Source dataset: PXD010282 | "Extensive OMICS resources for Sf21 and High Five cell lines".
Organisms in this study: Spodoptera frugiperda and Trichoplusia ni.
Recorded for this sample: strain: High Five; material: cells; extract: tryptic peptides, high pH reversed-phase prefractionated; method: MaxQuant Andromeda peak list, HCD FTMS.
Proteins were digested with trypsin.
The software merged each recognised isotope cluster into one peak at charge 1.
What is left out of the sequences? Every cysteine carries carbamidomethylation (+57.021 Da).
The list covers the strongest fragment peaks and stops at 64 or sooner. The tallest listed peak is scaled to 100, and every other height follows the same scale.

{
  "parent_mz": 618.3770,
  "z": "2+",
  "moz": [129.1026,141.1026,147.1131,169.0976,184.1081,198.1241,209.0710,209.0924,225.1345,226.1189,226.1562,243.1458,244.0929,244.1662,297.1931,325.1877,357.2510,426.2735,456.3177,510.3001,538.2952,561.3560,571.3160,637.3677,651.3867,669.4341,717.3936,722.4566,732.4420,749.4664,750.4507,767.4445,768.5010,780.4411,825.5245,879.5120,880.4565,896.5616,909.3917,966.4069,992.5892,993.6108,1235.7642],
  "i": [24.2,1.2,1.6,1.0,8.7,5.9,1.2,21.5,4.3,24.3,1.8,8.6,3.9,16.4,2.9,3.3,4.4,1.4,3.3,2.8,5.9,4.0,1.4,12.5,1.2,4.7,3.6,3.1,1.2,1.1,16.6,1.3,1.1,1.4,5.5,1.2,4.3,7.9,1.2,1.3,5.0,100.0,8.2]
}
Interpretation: NKPAGVGGVVLPK
Posterior probability: 99%
Modifications: none; Elemental formula: C56H98N16O15; Calculated mass: 1234.7398 Da; Precursor mass error: -0.3 ppm; Bonds covered: 10 of 12; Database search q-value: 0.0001; Protein: Splicing factor 3B subunit 2 (LOC113505020, A0A7E5WRE5); Location: 208-220; Observed mass: 1234.739 Da; Order taken from the database: G7-V9
Peak annotations:
m/z 993.6108: y11
m/z 226.1189: b2-NH3
m/z 129.1026: y1-H2O
m/z 244.1662: y2
m/z 243.1458: b2
m/z 896.5616: y10
m/z 825.5245: y9
m/z 992.5892: b11
m/z 669.4341: y7
m/z 357.2510: y3
m/z 225.1345: b2-H2O
m/z 561.3560: y12++
m/z 325.1877: internal-PAGV
m/z 456.3177: y4
m/z 297.1931: internal-KPA
m/z 226.1562: y2-H2O
m/z 147.1131: y1
m/z 780.4411: b9
m/z 879.5120: b10
m/z 141.1026: internal-PA-CO
m/z 768.5010: y8
m/z 169.0976: internal-PA